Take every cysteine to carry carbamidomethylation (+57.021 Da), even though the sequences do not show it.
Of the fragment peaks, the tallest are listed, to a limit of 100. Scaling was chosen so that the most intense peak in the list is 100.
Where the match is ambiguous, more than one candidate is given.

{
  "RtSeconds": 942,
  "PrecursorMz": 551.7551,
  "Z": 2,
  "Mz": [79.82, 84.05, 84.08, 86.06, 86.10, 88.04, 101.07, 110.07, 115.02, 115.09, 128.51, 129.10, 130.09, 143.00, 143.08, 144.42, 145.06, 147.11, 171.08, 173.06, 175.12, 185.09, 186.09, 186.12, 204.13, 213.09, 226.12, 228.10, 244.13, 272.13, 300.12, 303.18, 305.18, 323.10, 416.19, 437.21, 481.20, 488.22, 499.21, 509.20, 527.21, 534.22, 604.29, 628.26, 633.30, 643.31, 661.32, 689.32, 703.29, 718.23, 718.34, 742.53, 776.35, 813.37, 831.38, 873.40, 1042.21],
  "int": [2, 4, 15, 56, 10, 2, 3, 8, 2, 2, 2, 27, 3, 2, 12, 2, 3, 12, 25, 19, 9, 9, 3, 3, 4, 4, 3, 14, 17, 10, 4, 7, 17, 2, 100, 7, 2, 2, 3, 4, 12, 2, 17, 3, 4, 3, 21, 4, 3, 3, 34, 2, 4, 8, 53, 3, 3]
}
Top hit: DGVP[+15.9949]GGP[+15.9949]GETGK
Chance of being right: 0.75
Precursor neutral mass: 1101.496 Da
Explained peaks: y1 = 147.11, y2 = 204.13, y3 = 305.18, y6 = 604.29, y7 = 661.32, y8 = 718.34, y9 = 831.38, y9²⁺ = 416.19, b2 = 173.06, b3 = 272.13, b6 = 499.21, y1-H2O = 129.10, y1-NH3 = 130.09, y2-H2O = 186.12, y7-H2O = 643.31, y9-H2O = 813.37, b6-H2O = 481.20, a1 = 88.04, a2 = 145.06, a3 = 244.13, int(P[+15.9949]G-CO) = 143.08, int(P[+15.9949]G) = 171.08, int(P[+15.9949]GG) = 228.10, int(P[+15.9949]GE) = 300.12, int(P[+15.9949]GGP[+15.9949]GE) = 527.21, E-H2O immonium = 84.05, K-NH3 immonium = 84.08

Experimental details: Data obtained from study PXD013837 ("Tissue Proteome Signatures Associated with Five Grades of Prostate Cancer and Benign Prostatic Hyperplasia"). The sample derives from Homo sapiens. Experimental condition: material: prostate tissue; clinical group: benign prostatic hyperplasia. Cleaved with trypsin. Mass spectrometer: Q Exactive. Fragmentation method: HCD.